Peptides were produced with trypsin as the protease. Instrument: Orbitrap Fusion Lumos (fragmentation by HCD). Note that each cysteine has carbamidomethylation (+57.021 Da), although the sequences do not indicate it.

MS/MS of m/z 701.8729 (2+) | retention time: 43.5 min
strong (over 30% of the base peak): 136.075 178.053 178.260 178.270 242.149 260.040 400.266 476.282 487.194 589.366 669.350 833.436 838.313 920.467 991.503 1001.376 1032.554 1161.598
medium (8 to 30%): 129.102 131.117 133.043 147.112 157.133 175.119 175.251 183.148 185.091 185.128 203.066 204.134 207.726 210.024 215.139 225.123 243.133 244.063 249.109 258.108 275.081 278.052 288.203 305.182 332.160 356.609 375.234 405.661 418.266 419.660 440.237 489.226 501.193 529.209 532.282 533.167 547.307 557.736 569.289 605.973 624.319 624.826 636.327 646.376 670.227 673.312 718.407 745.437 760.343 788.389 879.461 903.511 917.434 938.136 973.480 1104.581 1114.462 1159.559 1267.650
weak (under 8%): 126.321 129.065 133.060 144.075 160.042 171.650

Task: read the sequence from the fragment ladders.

A neutral mass of 1401.731 Da follows from the precursor at m/z 701.8729 with charge 2+.

y ladder, starting at 19.018 for water plus a proton, read from the C-terminus:
y1 147.112: +128.094 = K
y2 204.134: +57.022 = G
y3 305.182: +101.048 = T
y4 418.266: +113.084 = L/I
y5 547.307: +129.041 = E
y6 646.376: +99.069 = V
y7 745.437: +99.061 = V
y9 903.511: +158.074 = a gap (could be A + S, or G + T, in either order)
y10 1032.554: +129.043 = E
y11 1161.598: +129.044 = E
Gap from the last y ion to MH+: 241.14 = a gap (could be L/I + Q, in either order)

Together the steps give <241.14>EE<158.074>VVELTGK, with each open stretch written as its mass. Leu and Ile weigh the same, so both are written L.

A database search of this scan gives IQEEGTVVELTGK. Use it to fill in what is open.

The gap of 241.14 is IQ, calculated 241.143.
The gap of 158.074 is GT, calculated 158.069.
Whole peptide: calculated 1401.735 Da, measured 1401.731.

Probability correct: 0.99
Peak annotations: 147.112 (y1); 204.134 (y2); 305.182 (y3); 418.266 (y4); 547.307 (y5); 646.376 (y6); 745.437 (y7); 903.511 (y9); 1032.554 (y10); 1161.598 (y11); 242.149 (b2); 129.102 (y1-18); 636.327 (y12-18^2); 225.123 (b2-17)
Looks chimeric with: CNEEHPAYLASDEITTVR (3+), giving 175.119 (y1); 275.081 (b2); 375.234 (y3); 476.282 (y4); 533.167 (b4); 589.366 (y5); 670.227 (b5); 718.407 (y6); 833.436 (y7); 838.313 (b7); 920.467 (y8); 991.503 (y9); 1001.376 (b8); 1104.581 (y10); 1114.462 (b9); 1267.650 (y11)